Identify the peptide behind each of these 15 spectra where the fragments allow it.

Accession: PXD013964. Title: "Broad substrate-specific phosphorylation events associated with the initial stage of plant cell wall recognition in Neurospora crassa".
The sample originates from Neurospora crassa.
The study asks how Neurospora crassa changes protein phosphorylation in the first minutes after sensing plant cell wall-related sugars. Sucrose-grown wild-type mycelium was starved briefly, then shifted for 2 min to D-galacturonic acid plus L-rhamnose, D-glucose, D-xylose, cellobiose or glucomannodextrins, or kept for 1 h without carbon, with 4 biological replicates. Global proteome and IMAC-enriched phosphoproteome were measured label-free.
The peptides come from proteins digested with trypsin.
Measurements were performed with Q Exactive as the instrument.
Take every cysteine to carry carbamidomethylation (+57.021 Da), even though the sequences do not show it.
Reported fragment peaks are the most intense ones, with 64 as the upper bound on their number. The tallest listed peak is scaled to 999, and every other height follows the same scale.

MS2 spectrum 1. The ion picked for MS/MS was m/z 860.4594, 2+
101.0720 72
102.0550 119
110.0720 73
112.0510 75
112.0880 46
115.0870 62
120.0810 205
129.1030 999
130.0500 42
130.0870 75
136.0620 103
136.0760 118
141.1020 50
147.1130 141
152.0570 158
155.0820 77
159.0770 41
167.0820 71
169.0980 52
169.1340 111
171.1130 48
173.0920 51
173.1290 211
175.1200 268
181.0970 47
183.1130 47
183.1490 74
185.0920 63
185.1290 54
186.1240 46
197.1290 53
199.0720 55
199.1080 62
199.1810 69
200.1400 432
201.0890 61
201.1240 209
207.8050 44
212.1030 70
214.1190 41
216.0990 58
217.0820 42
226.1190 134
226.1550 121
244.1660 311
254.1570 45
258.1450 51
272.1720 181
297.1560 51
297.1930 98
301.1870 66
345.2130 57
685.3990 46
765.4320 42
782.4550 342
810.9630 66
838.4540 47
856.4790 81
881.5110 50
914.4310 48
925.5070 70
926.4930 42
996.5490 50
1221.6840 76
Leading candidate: TGVATRQFVLESQQR, probability 30%; alternatively anything else, probability 70%
Measured neutral mass: 1718.904 Da
Peak identities: 101.0720 Imm-Q, 102.0550 Imm-E, 112.0880 Imm-R-NH3, 120.0810 Imm-F, 159.0770 b2, 175.1200 y1, 258.1450 b3

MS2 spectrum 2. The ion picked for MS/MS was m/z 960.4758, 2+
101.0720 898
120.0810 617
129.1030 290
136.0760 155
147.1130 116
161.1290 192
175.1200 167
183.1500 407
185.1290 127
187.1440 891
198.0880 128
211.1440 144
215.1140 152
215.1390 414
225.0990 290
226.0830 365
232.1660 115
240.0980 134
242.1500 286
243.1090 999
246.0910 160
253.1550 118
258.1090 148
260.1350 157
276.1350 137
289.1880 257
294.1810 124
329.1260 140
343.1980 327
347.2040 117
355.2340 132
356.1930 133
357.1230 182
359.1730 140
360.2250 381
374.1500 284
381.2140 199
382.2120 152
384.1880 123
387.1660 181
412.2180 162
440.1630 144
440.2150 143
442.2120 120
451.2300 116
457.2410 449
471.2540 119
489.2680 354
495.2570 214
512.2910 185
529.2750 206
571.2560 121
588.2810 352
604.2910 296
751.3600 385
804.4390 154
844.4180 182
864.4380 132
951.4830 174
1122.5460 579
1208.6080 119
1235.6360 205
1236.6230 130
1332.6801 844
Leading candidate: no confident match
Measured neutral mass: 1918.937 Da

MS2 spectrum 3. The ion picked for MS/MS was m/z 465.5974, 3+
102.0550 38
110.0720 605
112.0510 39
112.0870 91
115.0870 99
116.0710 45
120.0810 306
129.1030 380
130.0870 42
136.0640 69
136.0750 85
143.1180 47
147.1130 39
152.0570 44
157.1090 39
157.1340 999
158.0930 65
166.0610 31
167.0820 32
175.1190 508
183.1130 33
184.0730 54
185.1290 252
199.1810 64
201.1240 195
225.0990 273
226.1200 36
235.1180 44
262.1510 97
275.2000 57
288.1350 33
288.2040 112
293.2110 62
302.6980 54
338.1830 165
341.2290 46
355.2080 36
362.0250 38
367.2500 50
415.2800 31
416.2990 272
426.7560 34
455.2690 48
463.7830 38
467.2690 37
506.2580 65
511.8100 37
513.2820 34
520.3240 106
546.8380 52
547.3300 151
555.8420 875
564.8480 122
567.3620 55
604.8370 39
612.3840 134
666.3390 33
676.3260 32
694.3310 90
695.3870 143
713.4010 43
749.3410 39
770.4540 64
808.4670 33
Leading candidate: no peptide assigned
Measured neutral mass: 1393.770 Da

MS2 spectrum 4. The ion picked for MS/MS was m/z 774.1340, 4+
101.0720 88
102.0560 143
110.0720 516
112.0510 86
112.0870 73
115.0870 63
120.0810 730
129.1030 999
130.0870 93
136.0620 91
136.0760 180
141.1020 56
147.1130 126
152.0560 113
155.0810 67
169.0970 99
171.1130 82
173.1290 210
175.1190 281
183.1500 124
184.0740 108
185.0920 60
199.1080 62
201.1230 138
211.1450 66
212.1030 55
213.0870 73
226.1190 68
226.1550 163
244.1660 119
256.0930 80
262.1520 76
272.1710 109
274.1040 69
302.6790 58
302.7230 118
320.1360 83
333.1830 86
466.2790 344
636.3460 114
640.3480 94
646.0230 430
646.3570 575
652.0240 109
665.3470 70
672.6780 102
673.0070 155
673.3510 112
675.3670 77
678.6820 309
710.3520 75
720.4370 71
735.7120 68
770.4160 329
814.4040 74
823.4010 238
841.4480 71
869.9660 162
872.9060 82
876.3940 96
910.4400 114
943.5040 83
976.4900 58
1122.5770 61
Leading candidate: unidentified
Measured neutral mass: 3092.507 Da

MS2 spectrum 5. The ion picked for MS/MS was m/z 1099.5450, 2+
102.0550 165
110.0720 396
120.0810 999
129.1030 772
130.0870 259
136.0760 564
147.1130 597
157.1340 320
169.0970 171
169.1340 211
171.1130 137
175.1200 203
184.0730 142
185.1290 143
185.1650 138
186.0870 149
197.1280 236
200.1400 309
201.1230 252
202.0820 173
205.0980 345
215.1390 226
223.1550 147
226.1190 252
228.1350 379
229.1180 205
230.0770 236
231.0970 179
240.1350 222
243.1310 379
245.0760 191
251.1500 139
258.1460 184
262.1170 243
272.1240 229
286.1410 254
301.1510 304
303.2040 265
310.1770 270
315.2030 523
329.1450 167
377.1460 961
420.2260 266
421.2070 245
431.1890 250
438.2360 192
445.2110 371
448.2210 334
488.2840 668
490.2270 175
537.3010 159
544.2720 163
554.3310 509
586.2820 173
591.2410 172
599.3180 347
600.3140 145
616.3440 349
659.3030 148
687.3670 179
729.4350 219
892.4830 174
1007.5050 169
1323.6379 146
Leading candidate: no peptide assigned
Measured neutral mass: 2197.075 Da

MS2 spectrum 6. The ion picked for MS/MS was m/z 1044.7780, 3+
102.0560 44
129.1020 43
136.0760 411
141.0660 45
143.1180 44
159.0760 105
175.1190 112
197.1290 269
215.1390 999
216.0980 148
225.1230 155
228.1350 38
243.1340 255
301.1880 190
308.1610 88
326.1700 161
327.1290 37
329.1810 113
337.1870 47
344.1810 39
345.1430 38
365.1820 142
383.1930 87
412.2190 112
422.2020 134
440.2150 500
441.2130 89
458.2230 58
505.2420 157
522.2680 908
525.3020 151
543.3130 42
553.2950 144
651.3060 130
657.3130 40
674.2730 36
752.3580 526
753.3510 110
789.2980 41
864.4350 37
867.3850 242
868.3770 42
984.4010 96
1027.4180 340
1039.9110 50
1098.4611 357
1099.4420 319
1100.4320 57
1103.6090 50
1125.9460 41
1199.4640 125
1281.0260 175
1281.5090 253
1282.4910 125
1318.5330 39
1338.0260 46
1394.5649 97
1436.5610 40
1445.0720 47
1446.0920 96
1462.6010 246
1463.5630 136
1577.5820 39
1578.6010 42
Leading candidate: unidentified
Measured neutral mass: 3131.312 Da

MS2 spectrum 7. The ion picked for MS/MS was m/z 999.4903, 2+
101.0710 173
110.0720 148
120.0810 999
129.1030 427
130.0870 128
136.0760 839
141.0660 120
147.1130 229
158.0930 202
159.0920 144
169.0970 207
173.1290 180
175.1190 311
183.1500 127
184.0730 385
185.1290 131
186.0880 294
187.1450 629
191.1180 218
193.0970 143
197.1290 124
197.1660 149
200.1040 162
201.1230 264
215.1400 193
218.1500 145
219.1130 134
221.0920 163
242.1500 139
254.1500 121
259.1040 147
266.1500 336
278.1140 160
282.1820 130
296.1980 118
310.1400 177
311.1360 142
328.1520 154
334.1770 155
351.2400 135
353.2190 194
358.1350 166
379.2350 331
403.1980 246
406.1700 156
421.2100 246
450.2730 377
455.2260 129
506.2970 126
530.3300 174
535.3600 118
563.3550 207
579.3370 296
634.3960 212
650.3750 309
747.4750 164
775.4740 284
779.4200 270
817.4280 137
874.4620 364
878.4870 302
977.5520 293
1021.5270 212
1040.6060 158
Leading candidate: none found
Measured neutral mass: 1996.966 Da

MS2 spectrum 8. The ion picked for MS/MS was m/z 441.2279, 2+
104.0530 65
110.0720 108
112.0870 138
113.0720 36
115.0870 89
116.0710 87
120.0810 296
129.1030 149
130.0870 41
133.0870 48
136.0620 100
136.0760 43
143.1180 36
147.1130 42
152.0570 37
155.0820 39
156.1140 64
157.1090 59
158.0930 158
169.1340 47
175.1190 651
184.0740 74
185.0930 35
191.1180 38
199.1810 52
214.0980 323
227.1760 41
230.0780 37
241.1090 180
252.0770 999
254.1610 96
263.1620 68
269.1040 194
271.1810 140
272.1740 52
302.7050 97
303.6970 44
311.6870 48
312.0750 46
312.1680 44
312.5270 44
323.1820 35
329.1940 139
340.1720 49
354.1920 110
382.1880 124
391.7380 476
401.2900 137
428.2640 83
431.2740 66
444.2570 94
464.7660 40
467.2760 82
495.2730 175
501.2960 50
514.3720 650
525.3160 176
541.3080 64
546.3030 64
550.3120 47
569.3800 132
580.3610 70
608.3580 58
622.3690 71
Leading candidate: RGGS(ph)RLR, probability 65%; alternatively anything else, probability 35%
Measured neutral mass: 880.441 Da
Peak identities: 112.0870 Imm-R-NH3, 157.1090 y1-H2O, 158.0930 y1-NH3, 175.1190 y1, 271.1810 y2-NH3, 340.1720 b4-H3PO4

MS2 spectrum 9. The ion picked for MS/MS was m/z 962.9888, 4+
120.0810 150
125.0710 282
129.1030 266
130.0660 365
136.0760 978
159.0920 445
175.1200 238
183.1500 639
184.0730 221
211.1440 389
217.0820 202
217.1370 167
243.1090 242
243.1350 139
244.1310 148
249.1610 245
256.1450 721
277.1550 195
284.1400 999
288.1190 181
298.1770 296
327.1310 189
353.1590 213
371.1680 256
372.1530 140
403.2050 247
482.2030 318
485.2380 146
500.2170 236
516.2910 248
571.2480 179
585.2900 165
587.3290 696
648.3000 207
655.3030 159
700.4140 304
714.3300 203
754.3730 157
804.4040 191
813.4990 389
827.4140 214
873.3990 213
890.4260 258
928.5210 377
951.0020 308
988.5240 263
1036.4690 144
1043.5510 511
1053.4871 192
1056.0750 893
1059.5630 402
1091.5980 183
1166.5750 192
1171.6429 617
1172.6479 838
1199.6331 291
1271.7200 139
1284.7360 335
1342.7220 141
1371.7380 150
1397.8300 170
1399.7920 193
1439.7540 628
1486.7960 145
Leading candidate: no confident match
Measured neutral mass: 3847.926 Da

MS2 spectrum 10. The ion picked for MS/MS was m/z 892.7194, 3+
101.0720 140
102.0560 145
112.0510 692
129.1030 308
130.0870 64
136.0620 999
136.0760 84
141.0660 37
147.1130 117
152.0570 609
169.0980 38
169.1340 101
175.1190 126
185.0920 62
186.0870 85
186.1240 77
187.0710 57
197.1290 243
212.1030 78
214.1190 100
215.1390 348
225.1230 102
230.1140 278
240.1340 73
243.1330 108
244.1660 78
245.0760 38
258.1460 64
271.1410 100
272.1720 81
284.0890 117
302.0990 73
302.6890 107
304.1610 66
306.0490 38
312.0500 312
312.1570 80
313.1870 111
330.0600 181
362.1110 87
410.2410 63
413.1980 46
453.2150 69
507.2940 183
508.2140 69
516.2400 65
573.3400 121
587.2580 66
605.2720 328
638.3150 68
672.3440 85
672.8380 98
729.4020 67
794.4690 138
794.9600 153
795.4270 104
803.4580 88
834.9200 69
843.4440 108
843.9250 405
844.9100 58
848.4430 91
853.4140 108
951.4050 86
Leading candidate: unassigned
Measured neutral mass: 2675.136 Da

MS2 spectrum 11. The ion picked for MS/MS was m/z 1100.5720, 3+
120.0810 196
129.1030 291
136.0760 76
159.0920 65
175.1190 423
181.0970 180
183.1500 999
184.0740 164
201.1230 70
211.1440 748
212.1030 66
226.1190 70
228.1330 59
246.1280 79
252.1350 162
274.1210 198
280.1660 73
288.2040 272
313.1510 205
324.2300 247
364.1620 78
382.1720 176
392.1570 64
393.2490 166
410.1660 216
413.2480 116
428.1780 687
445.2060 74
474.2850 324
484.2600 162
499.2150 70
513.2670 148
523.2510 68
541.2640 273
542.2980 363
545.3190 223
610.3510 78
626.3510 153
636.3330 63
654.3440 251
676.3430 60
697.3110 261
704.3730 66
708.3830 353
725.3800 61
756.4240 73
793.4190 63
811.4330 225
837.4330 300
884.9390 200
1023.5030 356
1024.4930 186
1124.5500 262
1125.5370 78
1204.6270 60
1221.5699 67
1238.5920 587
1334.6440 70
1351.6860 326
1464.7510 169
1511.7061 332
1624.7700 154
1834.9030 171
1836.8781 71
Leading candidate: no reliable match
Measured neutral mass: 3298.694 Da

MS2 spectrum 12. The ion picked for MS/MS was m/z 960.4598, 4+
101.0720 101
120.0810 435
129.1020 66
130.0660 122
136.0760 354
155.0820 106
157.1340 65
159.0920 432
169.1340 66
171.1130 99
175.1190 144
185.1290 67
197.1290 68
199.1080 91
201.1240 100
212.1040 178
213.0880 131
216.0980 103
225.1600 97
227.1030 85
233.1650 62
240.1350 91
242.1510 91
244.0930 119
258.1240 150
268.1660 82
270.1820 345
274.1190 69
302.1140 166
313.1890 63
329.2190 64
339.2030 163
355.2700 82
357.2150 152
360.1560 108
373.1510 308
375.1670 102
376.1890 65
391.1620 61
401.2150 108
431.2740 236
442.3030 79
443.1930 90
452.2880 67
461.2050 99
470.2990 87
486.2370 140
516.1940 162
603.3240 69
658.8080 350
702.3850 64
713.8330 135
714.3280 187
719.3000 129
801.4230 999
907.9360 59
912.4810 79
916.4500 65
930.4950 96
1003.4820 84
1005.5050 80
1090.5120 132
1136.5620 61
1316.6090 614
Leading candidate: no reliable match
Measured neutral mass: 3837.810 Da

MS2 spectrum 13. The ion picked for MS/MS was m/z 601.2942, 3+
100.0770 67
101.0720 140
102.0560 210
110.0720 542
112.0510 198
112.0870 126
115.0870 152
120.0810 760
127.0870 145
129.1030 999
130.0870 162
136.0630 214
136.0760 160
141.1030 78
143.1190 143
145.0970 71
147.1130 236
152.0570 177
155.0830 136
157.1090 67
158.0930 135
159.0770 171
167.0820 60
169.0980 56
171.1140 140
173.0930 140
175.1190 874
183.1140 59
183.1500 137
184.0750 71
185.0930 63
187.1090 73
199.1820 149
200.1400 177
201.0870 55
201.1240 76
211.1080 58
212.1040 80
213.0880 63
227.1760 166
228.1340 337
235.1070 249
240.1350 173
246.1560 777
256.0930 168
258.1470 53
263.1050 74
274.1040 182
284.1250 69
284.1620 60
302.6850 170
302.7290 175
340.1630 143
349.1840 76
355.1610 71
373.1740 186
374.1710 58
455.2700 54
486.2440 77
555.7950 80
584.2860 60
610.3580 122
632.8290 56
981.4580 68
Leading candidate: no reliable match
Measured neutral mass: 1800.861 Da

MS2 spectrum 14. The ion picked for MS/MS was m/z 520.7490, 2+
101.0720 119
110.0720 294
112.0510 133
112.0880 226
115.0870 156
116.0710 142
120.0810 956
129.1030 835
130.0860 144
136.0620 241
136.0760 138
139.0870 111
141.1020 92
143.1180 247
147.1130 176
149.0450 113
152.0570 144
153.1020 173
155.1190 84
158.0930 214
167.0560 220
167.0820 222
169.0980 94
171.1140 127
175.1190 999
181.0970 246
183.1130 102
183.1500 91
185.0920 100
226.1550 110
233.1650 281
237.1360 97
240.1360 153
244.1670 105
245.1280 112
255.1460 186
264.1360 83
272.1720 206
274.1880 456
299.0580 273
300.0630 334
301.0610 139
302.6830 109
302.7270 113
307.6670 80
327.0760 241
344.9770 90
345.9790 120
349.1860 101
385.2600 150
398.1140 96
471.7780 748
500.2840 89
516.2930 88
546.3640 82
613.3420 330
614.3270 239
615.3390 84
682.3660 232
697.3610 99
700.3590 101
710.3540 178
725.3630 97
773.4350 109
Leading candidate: FIS(ph)PNQVR, probability 80%; alternatively anything else, probability 20%
Measured neutral mass: 1039.483 Da
Peak identities: 101.0720 Imm-Q, 112.0880 Imm-R-NH3, 120.0810 Imm-F, 158.0930 y1-NH3, 175.1190 y1, 233.1650 a2, 274.1880 y2, 516.2930 y4, 613.3420 y5, 682.3660 y6-H3PO4

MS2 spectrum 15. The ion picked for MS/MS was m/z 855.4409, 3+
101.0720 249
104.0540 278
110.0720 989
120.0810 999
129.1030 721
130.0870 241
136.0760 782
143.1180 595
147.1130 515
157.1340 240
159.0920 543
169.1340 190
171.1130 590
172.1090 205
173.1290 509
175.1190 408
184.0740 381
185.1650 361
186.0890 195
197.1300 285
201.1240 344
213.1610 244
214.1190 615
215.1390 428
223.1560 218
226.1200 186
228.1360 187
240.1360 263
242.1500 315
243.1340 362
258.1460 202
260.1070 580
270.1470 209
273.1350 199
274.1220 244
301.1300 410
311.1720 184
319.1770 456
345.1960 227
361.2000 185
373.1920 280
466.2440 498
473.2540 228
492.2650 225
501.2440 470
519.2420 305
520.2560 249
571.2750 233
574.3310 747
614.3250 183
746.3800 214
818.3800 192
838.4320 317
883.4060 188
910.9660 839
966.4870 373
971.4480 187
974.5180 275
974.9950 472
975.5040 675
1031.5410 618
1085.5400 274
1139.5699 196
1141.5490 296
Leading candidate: unidentified
Measured neutral mass: 2563.301 Da